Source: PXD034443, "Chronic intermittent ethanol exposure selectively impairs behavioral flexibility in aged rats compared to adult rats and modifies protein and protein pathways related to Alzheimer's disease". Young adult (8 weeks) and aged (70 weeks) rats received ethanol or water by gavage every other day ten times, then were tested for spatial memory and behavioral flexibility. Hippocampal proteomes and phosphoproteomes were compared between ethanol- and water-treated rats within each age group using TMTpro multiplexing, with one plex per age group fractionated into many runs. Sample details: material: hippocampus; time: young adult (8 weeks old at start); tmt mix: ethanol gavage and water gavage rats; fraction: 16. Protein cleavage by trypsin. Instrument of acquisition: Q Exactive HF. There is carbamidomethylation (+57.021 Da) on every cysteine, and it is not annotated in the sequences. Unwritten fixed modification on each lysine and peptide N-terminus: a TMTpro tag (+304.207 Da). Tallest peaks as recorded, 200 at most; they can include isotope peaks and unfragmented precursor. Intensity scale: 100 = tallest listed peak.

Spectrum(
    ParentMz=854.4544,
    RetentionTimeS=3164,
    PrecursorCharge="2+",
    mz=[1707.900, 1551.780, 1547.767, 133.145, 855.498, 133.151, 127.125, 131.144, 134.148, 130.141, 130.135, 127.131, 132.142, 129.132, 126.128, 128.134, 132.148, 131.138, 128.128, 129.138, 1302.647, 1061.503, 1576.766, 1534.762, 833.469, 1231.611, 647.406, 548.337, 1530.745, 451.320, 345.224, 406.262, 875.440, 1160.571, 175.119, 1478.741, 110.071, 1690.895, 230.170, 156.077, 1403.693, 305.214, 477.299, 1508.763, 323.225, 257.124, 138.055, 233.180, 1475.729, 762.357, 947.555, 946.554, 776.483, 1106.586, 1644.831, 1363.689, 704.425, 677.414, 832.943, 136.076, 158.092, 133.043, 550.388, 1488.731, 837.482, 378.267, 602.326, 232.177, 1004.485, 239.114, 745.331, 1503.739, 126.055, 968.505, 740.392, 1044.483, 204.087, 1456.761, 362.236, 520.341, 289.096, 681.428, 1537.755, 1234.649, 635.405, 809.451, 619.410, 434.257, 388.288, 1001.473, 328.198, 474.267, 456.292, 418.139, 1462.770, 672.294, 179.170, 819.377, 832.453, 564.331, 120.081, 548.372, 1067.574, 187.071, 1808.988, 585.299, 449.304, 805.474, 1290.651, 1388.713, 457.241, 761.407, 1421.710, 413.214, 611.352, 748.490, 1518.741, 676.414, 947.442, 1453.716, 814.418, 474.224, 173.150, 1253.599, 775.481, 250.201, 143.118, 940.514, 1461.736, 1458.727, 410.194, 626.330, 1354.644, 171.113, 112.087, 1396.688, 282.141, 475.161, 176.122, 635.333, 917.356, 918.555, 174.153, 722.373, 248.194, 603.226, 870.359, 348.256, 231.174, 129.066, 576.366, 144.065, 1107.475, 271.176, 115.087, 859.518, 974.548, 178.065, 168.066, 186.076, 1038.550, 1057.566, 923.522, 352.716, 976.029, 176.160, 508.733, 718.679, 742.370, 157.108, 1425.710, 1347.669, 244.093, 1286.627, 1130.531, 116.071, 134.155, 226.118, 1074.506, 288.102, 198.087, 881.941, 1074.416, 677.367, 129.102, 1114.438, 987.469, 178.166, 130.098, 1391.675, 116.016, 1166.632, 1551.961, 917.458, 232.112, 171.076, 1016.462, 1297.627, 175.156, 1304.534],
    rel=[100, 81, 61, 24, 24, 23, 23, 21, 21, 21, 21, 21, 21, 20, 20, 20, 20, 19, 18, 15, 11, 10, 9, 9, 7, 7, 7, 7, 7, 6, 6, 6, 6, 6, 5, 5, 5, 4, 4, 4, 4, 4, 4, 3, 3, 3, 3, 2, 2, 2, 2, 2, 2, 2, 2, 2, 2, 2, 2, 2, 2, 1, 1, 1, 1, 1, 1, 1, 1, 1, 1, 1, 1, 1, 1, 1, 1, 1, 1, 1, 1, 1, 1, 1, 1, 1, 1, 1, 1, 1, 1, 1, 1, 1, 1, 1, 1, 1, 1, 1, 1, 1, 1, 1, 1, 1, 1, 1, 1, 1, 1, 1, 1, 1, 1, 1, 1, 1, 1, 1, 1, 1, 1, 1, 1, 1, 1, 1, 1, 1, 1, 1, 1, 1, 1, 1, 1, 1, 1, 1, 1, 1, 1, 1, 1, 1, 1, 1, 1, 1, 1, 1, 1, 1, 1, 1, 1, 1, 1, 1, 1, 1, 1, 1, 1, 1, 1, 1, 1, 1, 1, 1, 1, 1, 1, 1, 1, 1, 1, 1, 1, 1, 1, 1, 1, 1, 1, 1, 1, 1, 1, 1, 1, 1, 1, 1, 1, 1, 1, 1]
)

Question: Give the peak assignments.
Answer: {"112.087": "Imm-R-NH3", "126.128": "tag reporter", "127.125": "tag reporter", "127.131": "tag reporter", "128.128": "tag reporter", "128.134": "tag reporter", "129.132": "tag reporter", "129.138": "tag reporter", "130.135": "tag reporter", "130.141": "tag reporter", "131.138": "tag reporter", "131.144": "tag reporter", "132.142": "tag reporter", "132.148": "tag reporter", "133.043": "Imm-C(cam)", "133.145": "tag reporter", "133.151": "tag reporter", "134.148": "tag reporter", "134.155": "tag reporter", "157.108": "y1-H2O", "158.092": "y1-NH3", "175.119": "y1", "176.122": "y1 isotope", "271.176": "y2-NH3", "305.214": "cleaved tag", "328.198": "y3-NH3", "345.224": "y3", "378.267": "a1", "406.262": "b1", "418.139": "int(CQE)", "449.304": "a2", "457.241": "y4-NH3", "474.267": "y4", "475.161": "int(CQEG)", "477.299": "b2", "520.341": "a3", "548.337": "b3", "585.299": "y5-NH3", "602.326": "y5", "619.410": "a4", "647.406": "b4", "704.425": "b5", "745.331": "y6-NH3", "762.357": "y6", "805.474": "a6", "833.469": "b6", "875.440": "y7", "918.555": "a7", "946.554": "b7", "947.555": "b7 isotope", "1004.485": "y8", "1044.483": "y9-NH3", "1061.503": "y9", "1106.586": "b8", "1160.571": "y10", "1231.611": "y11", "1234.649": "b9", "1302.647": "y12", "1363.689": "b10", "1707.900": "p"}

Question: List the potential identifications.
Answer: TAAVGEICQEGLR (prob. 99%)

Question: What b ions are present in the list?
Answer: b1, b2, b3, b4, b5, b6, b7, b8, b9 and b10.

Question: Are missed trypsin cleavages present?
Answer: Missed cleavages: none.

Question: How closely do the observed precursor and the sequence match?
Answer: The mass error is -0.2 ppm, as the calculated m/z is 854.4546.

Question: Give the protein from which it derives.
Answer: tRNA (guanine(26)-N(2))-dimethyltransferase (Trmt1, A0A140UHW6), residues 142 to 154.